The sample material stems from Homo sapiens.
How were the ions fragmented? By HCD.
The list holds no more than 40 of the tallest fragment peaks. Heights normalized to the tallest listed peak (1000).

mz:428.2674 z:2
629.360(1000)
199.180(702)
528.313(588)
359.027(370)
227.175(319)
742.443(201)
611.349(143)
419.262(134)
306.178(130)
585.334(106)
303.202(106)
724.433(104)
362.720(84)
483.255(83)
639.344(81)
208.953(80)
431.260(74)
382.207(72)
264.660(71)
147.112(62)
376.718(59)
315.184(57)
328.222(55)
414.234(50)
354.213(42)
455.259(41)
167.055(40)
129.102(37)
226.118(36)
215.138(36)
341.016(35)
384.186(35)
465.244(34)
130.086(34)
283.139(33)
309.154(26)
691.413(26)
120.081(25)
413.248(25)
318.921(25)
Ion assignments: 129.102 -> y(1)-H2O | 130.086 -> y(1)-NH3 | 147.112 -> y(1) | 199.180 -> a(2) | 215.138 -> LT internal | 226.118 -> PQ internal | 227.175 -> b(2) | 264.660 -> y(5)++ | 283.139 -> PQG internal | 303.202 -> y(3) | 306.178 -> y(6)-H2O++ | 315.184 -> y(6)++ | 328.222 -> b(3) | 362.720 -> y(7)-H2O++ | 382.207 -> PQGV internal | 384.186 -> TPQG internal | 413.248 -> y(4)-H2O | 414.234 -> y(4)-NH3 | 419.262 -> parent-H2O++ | 431.260 -> y(4) | 528.313 -> y(5) | 611.349 -> y(6)-H2O | 629.360 -> y(6) | 691.413 -> b(7)-H2O | 724.433 -> y(7)-H2O | 742.443 -> y(7)
Peptide: LLTPQGVK
Reliability: almost certain, 99%
Elemental formula: C39H70N10O11
Monoisotopic mass: 854.5226 Da
Intensity explained: 80%
Bond coverage: 6 of 7
Species: Homo sapiens